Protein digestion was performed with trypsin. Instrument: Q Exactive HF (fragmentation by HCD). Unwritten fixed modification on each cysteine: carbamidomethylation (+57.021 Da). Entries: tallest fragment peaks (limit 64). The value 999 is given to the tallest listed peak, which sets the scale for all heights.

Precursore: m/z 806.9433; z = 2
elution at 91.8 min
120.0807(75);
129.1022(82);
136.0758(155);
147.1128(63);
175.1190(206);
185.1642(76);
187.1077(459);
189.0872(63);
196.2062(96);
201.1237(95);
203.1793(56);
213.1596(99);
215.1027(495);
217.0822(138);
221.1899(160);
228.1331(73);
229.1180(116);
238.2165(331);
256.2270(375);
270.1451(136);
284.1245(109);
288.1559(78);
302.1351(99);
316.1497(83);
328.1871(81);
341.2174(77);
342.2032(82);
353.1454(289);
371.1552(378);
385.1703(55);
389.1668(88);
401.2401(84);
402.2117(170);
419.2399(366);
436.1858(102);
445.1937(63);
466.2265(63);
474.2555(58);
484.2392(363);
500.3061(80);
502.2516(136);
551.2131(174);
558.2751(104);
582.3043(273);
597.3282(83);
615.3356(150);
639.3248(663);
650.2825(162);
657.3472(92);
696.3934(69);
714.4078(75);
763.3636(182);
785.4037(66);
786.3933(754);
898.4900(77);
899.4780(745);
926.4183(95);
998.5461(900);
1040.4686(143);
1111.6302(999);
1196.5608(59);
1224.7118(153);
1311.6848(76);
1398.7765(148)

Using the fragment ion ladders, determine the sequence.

Precursor at m/z 806.9433 and 2+, hence neutral mass 1611.872 Da.

y fragments, read from the C-terminus, starting with one water and one proton (19.018):
y1 175.1190: +156.1012 = R
y3 419.2399: +244.1209 = a gap, perhaps F + P, or L/I + M
y4 582.3043: +163.0644 = Y
y5 639.3248: +57.0205 = G
y6 786.3933: +147.0685 = F
y7 899.4780: +113.0847 = L/I
y8 998.5461: +99.0681 = V
y9 1111.6302: +113.0841 = L/I
y10 1224.7118: +113.0816 = L/I
y12 1398.7765: +174.0647 = tentatively S + S
Interval from the last y ion to the full peptide (MH+): 214.10 = a gap, perhaps D + V

b-ion series, N-terminus onward, starting at 1.007 (a proton):
b2 215.1027: +214.0954 = a gap, perhaps D + V
b3 302.1351: +87.0324 = S
b4 389.1668: +87.0317 = S
b5 502.2516: +113.0848 = L/I
b6 615.3356: +113.0840 = L/I
b7 714.4078: +99.0722 = V

These steps get as far as [214.0954 Da]SSLLVLFGY[244.1209 Da]R, leaving the gaps open. Mass does not tell L from I, so L stands for either.

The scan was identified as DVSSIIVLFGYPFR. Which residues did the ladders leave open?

DV weighs 214.095, for the gap of 214.0954.
PF weighs 244.121, for the gap of 244.1209.
The whole peptide comes to 1611.866 Da, against 1611.872 measured.

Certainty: near certain
Assignments: 120.0807 -> imm(F), 136.0758 -> imm(Y), 175.1190 -> y1, 185.1642 -> int(IV-CO), 187.1077 -> a2, 201.1237 -> int(SI), 213.1596 -> int(IV), 215.1027 -> b2, 270.1451 -> int(SSI-H2O), 284.1245 -> b3-H2O, 288.1559 -> int(SSI), 302.1351 -> b3, 371.1552 -> b4-H2O, 389.1668 -> b4, 401.2401 -> int(SSII), 402.2117 -> y3-NH3, 419.2399 -> y3, 474.2555 -> a5, 484.2392 -> b5-H2O, 502.2516 -> b5, 582.3043 -> y4, 597.3282 -> b6-H2O, 615.3356 -> b6, 639.3248 -> y5, 696.3934 -> b7-H2O, 714.4078 -> b7, 786.3933 -> y6, 899.4780 -> y7, 998.5461 -> y8, 1111.6302 -> y9, 1224.7118 -> y10, 1398.7765 -> y12
Probable co-eluting peptide: SEVELVQIVIDGVNYLVDCEK (3+), giving 147.1128 -> y1, 217.0822 -> b2, 316.1497 -> b3, 436.1858 -> y3, 445.1937 -> b4, 551.2131 -> y4, 558.2751 -> b5, 650.2825 -> y5, 657.3472 -> b6, 763.3636 -> y6, 785.4037 -> b7, 898.4900 -> b8, 1040.4686 -> y8, 1196.5608 -> y10